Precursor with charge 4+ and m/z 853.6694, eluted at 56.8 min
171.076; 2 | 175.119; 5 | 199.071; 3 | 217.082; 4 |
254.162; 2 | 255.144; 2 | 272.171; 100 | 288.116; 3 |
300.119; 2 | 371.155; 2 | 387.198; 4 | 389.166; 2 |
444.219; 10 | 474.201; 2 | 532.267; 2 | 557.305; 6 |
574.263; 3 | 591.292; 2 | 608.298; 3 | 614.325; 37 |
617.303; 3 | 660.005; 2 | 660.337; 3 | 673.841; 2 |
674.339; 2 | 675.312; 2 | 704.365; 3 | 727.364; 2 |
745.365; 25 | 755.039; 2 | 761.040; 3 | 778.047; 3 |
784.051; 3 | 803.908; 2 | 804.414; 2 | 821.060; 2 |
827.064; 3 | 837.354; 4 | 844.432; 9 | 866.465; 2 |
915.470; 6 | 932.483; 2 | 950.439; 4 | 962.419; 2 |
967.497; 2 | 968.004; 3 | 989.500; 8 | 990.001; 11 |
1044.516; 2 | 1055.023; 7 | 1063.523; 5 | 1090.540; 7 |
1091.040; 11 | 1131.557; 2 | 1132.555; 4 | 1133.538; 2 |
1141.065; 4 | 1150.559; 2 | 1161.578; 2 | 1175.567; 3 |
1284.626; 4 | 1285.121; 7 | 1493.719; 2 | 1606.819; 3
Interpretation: MDPHENILLSTLEIKNEMATSEAVMGLGDPR
P(correct): 99%
Competing matches: none close
PTMs: none; Molecular formula: C144H239N39O50S3; Calculated monoisotopic mass: 3410.6520 Da; Mass error: -1.0 ppm; Explained intensity: 88%; Bonds covered: 20 of 30; Protein: Gamma-aminobutyric acid receptor subunit beta-2 (GABRB2, P47870); Position in protein: 398-428; Protein's organism: Homo sapiens; Precursor neutral mass: 3410.648 Da
Peaks accounted for: 175.119 y1+, 272.171 y2+, 387.198 y3+, 444.219 y4+, 557.305 y5+, 614.325 y6+, 745.365 y7+, 844.432 y8+, 915.470 y9+, 1044.516 y10+, 1131.557 y11+, 837.354 b7+, 950.439 b8+, 1063.523 b9+, 532.267 b9++, 1150.559 b10+, 1493.719 b13+, 1606.819 b14+, 803.908 b14++, 989.500 b17++, 660.005 b17+++, 1055.023 b18++, 1090.540 b19++, 727.364 b19+++, 1141.065 b20++, 761.040 b20+++, 1284.626 b23++, 254.162 y2-H2O+, 255.144 y2-NH3+, 1132.555 b10-H2O+, 1133.538 b10-NH3+, 617.303 b11-H2O++, 673.841 b12-H2O++, 674.339 b12-NH3++, 1175.567 b21-H2O++, 199.071 internal-SE-H2O, 217.082 internal-SE, 389.166 internal-ATSE, 591.292 internal-PHENI, 660.337 b17+++ 13C, 804.414 b14++ 13C, 990.001 b17++ 13C, 1091.040 b19++ 13C, 1285.121 b23++ 13C

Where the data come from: Source organism: Homo sapiens. Precursors were fragmented using HCD.